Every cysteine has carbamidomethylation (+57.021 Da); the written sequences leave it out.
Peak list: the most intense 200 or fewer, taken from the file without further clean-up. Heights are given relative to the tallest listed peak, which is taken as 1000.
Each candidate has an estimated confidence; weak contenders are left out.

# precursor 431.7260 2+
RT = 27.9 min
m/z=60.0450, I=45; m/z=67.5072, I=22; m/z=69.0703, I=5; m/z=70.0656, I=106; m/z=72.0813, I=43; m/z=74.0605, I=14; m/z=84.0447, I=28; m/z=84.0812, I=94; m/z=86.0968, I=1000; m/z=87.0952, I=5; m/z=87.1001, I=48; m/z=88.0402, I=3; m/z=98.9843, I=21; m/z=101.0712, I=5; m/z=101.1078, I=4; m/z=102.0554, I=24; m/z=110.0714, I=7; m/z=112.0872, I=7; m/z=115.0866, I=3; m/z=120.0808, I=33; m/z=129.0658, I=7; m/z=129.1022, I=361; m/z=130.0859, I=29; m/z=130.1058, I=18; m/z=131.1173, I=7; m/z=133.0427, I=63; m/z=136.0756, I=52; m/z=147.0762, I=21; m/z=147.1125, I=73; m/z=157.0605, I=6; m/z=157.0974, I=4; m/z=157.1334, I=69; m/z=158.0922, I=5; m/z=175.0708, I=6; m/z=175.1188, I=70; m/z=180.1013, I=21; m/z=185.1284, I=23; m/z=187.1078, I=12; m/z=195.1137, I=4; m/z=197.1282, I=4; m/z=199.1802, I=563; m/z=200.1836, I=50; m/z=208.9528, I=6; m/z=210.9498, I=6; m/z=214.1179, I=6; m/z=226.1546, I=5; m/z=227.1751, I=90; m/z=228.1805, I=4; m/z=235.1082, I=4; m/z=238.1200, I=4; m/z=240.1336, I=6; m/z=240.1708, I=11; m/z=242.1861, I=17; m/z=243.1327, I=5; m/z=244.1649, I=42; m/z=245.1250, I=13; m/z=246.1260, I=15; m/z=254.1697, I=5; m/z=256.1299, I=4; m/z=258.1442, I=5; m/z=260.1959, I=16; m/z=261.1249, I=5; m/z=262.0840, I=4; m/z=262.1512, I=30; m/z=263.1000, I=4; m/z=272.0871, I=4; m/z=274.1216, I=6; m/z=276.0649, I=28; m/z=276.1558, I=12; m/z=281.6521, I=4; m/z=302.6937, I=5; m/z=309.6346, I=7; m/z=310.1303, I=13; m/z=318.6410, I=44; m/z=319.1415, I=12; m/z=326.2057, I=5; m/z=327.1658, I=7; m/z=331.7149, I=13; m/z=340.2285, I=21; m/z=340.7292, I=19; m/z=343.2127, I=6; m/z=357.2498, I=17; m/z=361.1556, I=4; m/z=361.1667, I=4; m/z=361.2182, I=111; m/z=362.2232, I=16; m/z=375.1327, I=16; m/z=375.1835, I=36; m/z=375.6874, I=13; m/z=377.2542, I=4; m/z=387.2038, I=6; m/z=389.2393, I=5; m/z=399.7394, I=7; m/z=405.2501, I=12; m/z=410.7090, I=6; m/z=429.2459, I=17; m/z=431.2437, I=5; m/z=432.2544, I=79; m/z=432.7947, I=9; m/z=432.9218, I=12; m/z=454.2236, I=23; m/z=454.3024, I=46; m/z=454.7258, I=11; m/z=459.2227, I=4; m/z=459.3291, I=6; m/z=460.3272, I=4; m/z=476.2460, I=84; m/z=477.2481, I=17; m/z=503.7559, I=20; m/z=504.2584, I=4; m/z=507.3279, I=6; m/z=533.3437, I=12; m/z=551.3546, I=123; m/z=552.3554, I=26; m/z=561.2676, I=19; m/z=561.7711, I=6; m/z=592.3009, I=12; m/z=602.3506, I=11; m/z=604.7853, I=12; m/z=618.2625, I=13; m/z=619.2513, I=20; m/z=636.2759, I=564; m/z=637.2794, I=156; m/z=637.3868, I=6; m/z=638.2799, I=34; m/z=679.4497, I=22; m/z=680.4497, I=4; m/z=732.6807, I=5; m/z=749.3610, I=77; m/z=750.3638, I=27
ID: LICDVSR
Probability: 99%
Calculated mass: 861.4378 Da; Error: -0.5 ppm; Intensity explained: 64%; Backbone bonds with an ion: 6 of 6; Protein match: Arginine--tRNA ligase, cytoplasmic (RARS1, P54136); Protein positions: 310-316; Measured neutral mass: 861.437 Da; Order taken from the database: none
Identified fragments: 60.0450 [Imm-S], 72.0813 [Imm-V], 86.0968 [Imm-L/I], 87.1001 [Imm-L/I M+1], 88.0402 [Imm-D], 112.0872 [Imm-R-NH3], 133.0427 [Imm-C(cam)], 158.0922 [y1-NH3], 175.1188 [y1], 187.1078 [int VS], 199.1802 [a2], 200.1836 [a2 M+1], 227.1751 [b2], 228.1805 [b2 M+1], 245.1250 [y2-NH3], 246.1260 [int IC-CO], 262.1512 [y2], 274.1216 [int IC], 276.0649 [int CD], 309.6346 [y5-H2O++], 310.1303 [y5-NH3++], 318.6410 [y5++], 319.1415 [y5++ M+1], 361.2182 [y3], 362.2232 [y3 M+1], 375.1327 [int CDV], 375.1835 [y6++], 375.6874 [y6++ M+1], 387.2038 [b3], 459.2227 [y4-NH3], 476.2460 [y4], 477.2481 [y4 M+1], 618.2625 [y5-H2O], 619.2513 [y5-NH3], 636.2759 [y5], 637.2794 [y5 M+1], 638.2799 [y5 M+2], 749.3610 [y6], 750.3638 [y6 M+1]

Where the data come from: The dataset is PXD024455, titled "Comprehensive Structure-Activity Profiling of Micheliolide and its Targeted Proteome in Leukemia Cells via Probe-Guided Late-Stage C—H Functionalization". The origin of the sample is Homo sapiens. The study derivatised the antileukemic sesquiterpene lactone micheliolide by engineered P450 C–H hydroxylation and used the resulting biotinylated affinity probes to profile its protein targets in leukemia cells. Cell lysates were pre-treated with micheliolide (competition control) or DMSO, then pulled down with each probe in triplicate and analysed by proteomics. The sample: strain: M9-ENL1; material: cell lysate; extract: neutravidin pull-down with biotinylated micheliolide probe. The digest was prepared with trypsin. Acquisition: HCD on Q Exactive Plus.